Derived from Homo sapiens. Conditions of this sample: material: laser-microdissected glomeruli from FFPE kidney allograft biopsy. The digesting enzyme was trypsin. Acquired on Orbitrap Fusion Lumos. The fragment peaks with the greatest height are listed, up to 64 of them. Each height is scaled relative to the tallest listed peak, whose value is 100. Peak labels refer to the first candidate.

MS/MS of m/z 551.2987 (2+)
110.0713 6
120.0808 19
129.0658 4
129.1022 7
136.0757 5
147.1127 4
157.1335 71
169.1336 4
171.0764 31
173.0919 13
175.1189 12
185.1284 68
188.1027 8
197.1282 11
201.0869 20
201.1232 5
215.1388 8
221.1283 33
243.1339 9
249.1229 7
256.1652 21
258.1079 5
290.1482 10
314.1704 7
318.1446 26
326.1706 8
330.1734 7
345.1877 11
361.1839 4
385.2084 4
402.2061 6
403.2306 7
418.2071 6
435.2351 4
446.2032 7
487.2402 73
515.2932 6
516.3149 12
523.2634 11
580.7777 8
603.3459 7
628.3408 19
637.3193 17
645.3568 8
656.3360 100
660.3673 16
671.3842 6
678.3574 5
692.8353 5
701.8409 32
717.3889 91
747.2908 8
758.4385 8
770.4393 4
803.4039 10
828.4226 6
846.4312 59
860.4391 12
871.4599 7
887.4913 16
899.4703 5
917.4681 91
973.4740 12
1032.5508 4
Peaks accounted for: a(2) at 157.1335 | int. AE-CO at 173.0919 | y(1) at 175.1189 | b(2) at 185.1284 | int. AE at 201.0869 | int. SI at 201.1232 | b(3) at 256.1652 | int. AEG at 258.1079 | y(2) at 290.1482 | int. LAE at 314.1704 | b(4) at 385.2084 | y(3) at 403.2306 | y(4) at 516.3149 | y(5) at 603.3459 | y(6) at 660.3673 | y(7) at 717.3889 | y(8)-H2O at 828.4226 | y(8) at 846.4312 | y(9) at 917.4681
Candidates:
#1 ALAEGGSILS(+27.99)R	0.90
Modifications: formylation on S10 | Molecular formula: C46H80N14O17 | Share of listed intensity explained: 46% | Bonds covered: 9 of 10 | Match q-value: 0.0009 | Organism: Homo sapiens | Precursor neutral mass: 1100.583 Da